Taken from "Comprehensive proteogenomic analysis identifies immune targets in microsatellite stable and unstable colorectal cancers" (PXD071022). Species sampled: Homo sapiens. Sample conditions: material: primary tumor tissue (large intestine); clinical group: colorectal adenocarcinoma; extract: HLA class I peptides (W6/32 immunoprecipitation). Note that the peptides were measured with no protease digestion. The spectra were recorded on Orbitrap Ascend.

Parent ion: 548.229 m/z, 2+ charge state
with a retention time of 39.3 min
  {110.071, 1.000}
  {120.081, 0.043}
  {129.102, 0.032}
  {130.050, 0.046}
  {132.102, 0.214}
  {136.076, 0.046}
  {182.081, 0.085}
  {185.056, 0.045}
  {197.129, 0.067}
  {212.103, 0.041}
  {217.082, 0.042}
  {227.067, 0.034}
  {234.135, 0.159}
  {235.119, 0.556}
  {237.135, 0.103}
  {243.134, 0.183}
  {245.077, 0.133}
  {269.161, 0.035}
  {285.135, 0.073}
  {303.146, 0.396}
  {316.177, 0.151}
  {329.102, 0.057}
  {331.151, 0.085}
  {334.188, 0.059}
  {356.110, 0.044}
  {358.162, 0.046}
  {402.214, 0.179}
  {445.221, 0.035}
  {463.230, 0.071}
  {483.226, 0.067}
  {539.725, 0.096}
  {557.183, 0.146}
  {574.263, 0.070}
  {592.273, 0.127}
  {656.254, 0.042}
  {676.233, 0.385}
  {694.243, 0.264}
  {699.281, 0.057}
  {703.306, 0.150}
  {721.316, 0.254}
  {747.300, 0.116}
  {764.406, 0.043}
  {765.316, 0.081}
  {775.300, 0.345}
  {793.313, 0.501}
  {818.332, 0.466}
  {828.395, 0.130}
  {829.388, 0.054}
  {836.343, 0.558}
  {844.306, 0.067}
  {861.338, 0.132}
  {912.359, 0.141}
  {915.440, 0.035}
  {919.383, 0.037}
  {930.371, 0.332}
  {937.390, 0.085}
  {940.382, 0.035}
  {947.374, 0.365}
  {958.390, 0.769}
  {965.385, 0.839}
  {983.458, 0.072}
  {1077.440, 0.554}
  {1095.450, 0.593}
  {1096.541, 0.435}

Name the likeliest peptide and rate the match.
{"HPNDDDVHF": 0.99}

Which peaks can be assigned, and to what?
110.071  imm H
120.081  imm F
212.103  PN internal
235.119  b2
237.135  VH internal
285.135  y2-H2O
303.146  y2
331.151  b3-H2O
402.214  y3
557.183  PNDDD internal
656.254  PNDDDV internal
676.233  b6-H2O
694.243  b6
747.300  y6
765.316  a7
775.300  b7-H2O
793.313  b7
844.306  y7-NH3
861.338  y7
912.359  b8-H2O
930.371  b8
940.382  y8-H2O
958.390  y8
1095.450  prec
Likely interfering peptide: HPVEEEDEL [z=2] - y1 132.102, b3 334.188, b4 463.230, b5 592.273, b6 721.316, b7 836.343, b8 965.385